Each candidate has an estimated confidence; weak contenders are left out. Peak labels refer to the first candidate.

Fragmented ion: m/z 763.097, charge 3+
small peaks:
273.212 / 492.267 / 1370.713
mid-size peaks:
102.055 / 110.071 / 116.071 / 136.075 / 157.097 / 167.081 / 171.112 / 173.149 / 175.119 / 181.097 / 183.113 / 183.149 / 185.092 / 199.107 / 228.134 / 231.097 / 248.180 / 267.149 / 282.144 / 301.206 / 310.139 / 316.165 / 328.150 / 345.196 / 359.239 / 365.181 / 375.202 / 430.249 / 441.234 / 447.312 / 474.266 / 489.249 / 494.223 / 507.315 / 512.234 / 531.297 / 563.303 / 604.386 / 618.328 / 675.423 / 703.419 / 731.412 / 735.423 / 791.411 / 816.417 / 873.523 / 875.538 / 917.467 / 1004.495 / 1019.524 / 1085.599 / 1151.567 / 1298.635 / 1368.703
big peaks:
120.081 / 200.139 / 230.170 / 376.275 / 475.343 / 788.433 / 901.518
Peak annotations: {"b6": 788.433, "whole tag": 230.170, "y1": 376.275, "b7": 901.518, "y2": 475.343, "y3": 604.386, "y4": 675.423, "int. PTE": 328.150, "int. PTE-H2O": 310.139, "b4": 618.328, "b5": 731.412, "y6": 875.538, "a7": 873.523, "b2": 430.249, "int. PSPTE": 512.234, "b3": 531.297, "Imm-E": 102.055, "b9": 1085.599, "int. PSP": 282.144, "a5": 703.419, "int. PTEI": 441.234, "b1": 301.206, "a1": 273.212}
Possible peptides:
- (tmt)-AETSLGIPSPTEISAEVK(tmt), probability 99%
Mods: a TMT 6/10/11-plex tag on the N-terminus and a TMT 6/10/11-plex tag on K18; Intensity explained: 52%; Bond coverage: 13 of 17; Precursor neutral mass: 2286.269 Da; Order taken from the database: P8-S9, P10-E12, I13-S14

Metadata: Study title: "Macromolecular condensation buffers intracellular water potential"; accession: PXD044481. In terms of species, the sample is from Mus musculus. The sample: material: primary lung fibroblasts; tmt channels: control, hypoosmotic, hyperosmotic, low temperature, high temperature (duplicates) mixed in one run. Cleaved with trypsin. For these measurements the instrument was Q Exactive and fragmentation was done by HCD.